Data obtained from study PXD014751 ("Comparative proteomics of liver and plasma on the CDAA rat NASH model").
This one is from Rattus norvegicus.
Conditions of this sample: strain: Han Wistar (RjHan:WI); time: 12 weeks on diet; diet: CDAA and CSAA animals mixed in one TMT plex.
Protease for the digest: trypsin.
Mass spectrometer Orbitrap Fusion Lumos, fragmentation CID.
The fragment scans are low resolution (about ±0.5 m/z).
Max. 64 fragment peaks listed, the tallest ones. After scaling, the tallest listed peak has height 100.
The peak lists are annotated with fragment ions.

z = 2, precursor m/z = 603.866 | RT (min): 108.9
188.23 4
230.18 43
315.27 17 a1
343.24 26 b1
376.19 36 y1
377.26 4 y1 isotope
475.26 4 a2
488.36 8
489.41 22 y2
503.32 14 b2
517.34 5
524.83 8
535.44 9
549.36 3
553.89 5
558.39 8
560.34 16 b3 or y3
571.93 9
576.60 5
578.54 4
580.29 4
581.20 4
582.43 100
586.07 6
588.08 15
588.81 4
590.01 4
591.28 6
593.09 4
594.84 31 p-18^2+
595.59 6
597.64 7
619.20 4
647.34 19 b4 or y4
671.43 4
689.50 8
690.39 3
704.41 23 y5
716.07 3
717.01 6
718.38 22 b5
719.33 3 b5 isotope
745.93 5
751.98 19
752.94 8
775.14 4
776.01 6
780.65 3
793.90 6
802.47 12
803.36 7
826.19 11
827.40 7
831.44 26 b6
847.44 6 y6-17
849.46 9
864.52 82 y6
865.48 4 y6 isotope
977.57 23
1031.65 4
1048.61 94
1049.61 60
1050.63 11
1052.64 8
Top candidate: (tmt)-IC(cam)GSALK(tmt)
Match confidence: confident
Elemental formula: C47[13C]8H97N11[15N]2O14S | Calculated mass: 1205.7208 Da | Share of listed intensity explained: 37% | Backbone bonds with an ion: 4 of 6 | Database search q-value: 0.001 | Neutral mass: 1205.717 Da | Stretches of unproven order: G3-A5